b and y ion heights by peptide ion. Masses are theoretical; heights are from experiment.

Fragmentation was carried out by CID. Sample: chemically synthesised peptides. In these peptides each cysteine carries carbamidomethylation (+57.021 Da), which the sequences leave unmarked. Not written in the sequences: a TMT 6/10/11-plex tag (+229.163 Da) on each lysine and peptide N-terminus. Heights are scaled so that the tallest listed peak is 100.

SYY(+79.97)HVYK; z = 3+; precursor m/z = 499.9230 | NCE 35
319.7074	1	y3++
376.2757	22	y1
388.2368	3	y4++
430.6807	100	b4++
480.2656	57	b2
509.7517	1	y5++
539.3391	95	y2
561.7466	9	b6++
591.2833	1	y6++
638.4075	21	y3
723.2952	6	b3
860.3541	12	b4

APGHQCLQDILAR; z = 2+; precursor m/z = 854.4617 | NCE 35
246.1561	1	y2
301.2073	21	b1
358.2085	1	y6++
359.2401	9	y3
455.2816	6	b3
472.3242	56	y4
494.7658	1	y8++
497.2605	3	b7++
558.7952	2	y9++
561.2898	6	b8++
587.3511	6	y5
592.3405	7	b4
618.8033	45	b9++
627.3246	23	y10++
655.8353	4	y11++
675.3453	19	b10++
704.3617	100	y12++
715.4097	10	y6
720.3990	10	b5
731.8873	13	b11++
767.4059	14	b12++
828.4938	8	y7
880.4297	3	b6
988.5244	22	y8
993.5137	6	b7
1116.5830	27	y9
1121.5724	4	b8
1236.5992	46	b9
1253.6420	6	y10
1310.6633	3	y11
1349.6833	8	b10
1407.7162	82	y12
1462.7675	4	b11
1533.8046	16	b12

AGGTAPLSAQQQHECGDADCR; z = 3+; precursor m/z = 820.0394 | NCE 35
301.2073	1	b1
318.6239	3	y5++
335.1496	41	y2
358.2288	2	b2
415.2502	2	b3
450.1765	2	y3
516.2979	5	b4
521.2137	16	y4
560.2007	6	y9++
587.3350	18	b5
624.2300	2	y10++
636.2406	2	y5
684.3878	2	b6
688.2593	1	y11++
693.2621	6	y6
738.8915	6	b13++
752.2886	2	y12++
787.8072	20	y13++
797.4719	13	b7
803.4128	18	b14++
853.2927	14	y7
883.4281	9	b15++
884.5039	7	b8
911.9388	2	b16++
936.3916	3	y16++
955.5410	8	b9
969.4523	44	b17++
982.3353	12	y8
1004.9708	9	b18++
1022.4340	2	y18++
1062.4844	100	b19++
1079.4554	5	y20++
1083.5996	10	b10
1119.3942	13	y9
1142.4996	6	b20++
1211.6582	5	b11
1247.4528	2	y10
1339.7168	8	b12
1375.5114	2	y11

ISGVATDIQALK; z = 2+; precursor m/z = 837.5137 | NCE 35
343.2543	23	b1
376.2757	40	y1
430.2863	15	b2
458.7869	3	y6++
487.3078	29	b3
489.3598	25	y2
560.3969	30	y3
586.3762	49	b4
657.4133	30	b5
688.4555	25	y4
758.4610	21	b6
801.5396	97	y5
873.4879	100	b7
916.5665	20	y6
986.5720	27	b8
1017.6142	37	y7
1088.6512	55	y8
1114.6306	24	b9
1185.6677	25	b10
1187.7197	9	y9
1244.7412	18	y10
1298.7517	24	b11
1331.7732	51	y11

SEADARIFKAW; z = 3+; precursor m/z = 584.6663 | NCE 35
430.2272	2	b6++
446.2448	2	b2
517.2819	2	b3
560.8451	100	y7++
632.3089	64	b4
633.3922	20	y3
653.8771	2	y9++
780.4606	1	y4
893.5446	2	y5

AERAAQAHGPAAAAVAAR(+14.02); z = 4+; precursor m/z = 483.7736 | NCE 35
189.1346	1	y1
260.1717	3	y2
331.2088	15	y3
355.5315	2	b8+++
374.5386	9	b9+++
406.2429	4	y9++
406.8896	6	b10+++
430.2773	47	y4
434.7536	3	y10++
454.2476	100	b12+++
464.2641	2	b7++
477.9267	13	b13+++
501.3144	71	y5
503.2831	2	y11++
532.7936	23	b8++
534.6285	3	b15+++
558.3076	4	b16+++
561.3043	20	b9++
572.3515	13	y6
643.3886	10	y7
645.3492	3	b11++
680.8678	9	b12++
714.4257	3	y8
716.3864	7	b13++
751.9186	7	y16++
811.4785	1	y9

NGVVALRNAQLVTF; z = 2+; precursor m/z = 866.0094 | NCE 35
267.1339	2	y2
344.2131	3	b1
401.2346	4	b2
470.3005	2	b7++
500.3030	11	b3
527.3220	3	b8++
562.8405	3	b9++
599.3714	10	b4
626.8698	36	b10++
665.8957	3	y12++
670.4086	8	b5
678.3821	1	y6
683.4119	75	b11++
732.9460	100	b12++
783.4926	89	b6
792.4250	23	y7
939.5937	3	b7
948.5261	4	y8
1053.6366	2	b8
1061.6102	4	y9
1124.6737	4	b9
1132.6473	8	y10
1231.7157	11	y11
1252.7323	5	b10
1330.7842	2	y12
1365.8164	5	b11
1387.8057	5	y13
1464.8848	3	b12

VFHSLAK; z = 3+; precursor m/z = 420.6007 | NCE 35
329.2386	3	b1
350.7026	63	b4++
376.2757	38	y1
392.7476	2	y5++
407.2447	12	b5++
442.7632	25	b6++
447.3128	100	y2
476.3070	21	b2
560.3969	23	y3
613.3660	15	b3
647.4290	15	y4
700.3979	2	b4

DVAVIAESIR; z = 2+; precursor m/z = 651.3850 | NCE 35
288.2030	6	y2
344.7030	13	y6++
345.1971	62	b1
375.2350	65	y3
394.2372	1	y7++
444.2656	35	b2
504.2776	9	y4
515.3027	100	b3
575.3148	29	y5
614.3711	98	b4
688.3988	46	y6
727.4551	70	b5
787.4672	49	y7
798.4922	45	b6
858.5043	68	y8
927.5349	78	b7
957.5728	71	y9
1014.5669	25	b8
1127.6510	3	b9